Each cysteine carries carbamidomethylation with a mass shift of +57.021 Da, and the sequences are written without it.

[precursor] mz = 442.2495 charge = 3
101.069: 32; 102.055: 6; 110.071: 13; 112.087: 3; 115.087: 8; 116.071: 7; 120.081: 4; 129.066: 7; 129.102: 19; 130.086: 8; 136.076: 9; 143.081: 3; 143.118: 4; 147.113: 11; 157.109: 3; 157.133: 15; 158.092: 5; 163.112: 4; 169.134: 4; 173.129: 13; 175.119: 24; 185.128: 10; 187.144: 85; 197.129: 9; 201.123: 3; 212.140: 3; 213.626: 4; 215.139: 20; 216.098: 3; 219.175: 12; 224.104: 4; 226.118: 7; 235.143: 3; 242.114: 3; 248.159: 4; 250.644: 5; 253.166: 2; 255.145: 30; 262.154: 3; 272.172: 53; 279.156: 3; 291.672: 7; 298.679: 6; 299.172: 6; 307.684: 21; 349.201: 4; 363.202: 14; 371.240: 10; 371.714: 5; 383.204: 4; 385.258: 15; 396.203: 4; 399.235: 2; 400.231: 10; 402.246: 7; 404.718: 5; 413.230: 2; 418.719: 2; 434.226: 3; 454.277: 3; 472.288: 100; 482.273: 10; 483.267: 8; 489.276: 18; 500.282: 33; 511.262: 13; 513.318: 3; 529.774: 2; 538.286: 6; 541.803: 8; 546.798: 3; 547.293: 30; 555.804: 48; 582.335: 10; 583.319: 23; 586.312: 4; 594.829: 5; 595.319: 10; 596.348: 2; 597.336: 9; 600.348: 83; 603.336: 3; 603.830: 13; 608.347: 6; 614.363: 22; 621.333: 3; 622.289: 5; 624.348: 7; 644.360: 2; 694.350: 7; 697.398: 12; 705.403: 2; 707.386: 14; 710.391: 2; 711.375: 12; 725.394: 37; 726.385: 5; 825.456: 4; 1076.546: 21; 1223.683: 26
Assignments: 472.288 (y4); 187.144 (a2); 600.348 (y5); 272.172 (y2); 555.804 (y9^2); 725.394 (b6); 500.282 (b4); 255.145 (y2-17); 547.293 (y9-17^2); 1223.683 (y10); 175.119 (y1); 583.319 (y5-17); 215.139 (b2); 385.258 (y3); 707.386 (b6-18); 363.202 (b6^2); 603.830 (y10-17^2); 511.262 (int(REPQ)); 173.129 (int(SI-28)); 697.398 (a6); 711.375 (y6-17); 582.335 (y5-18); 482.273 (b4-18); 371.240 (b3); 597.336 (b5); 197.129 (b2-18); 291.672 (y5-18^2); 226.118 (int(PQ)); 102.055 (Imm-E); 299.172 (b5^2); 250.644 (b4^2); 158.092 (y1-17); 404.718 (y7-17^2); 383.204 (int(REP)); 825.456 (y7); 112.087 (Imm-R-17); 546.798 (y9-18^2); 201.123 (int(SI)); 454.277 (y4-18); 603.336 (y10-18^2); 157.109 (y1-18); 216.098 (int(QS)); 399.235 (int(LRE)); 413.230 (y7^2); 418.719 (b7-17^2); 710.391 (y6-18)
Suggested sequence: TLREPQQSIPR
Confidence in the match: almost certain
Next best: none
Modifications: none | Formula: C56H97N19O18 | Precursor mass error: +0.6 ppm | Explained intensity: 67% | Bond coverage: 10 of 10 | Protein: GP-PDE domain-containing protein (SMACR_06553, A0A8S8ZZJ5) | Stretches of unproven order: none

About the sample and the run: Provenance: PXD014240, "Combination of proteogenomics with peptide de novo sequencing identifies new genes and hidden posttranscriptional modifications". Material from Sordaria macrospora was analysed. Cleaved with trypsin.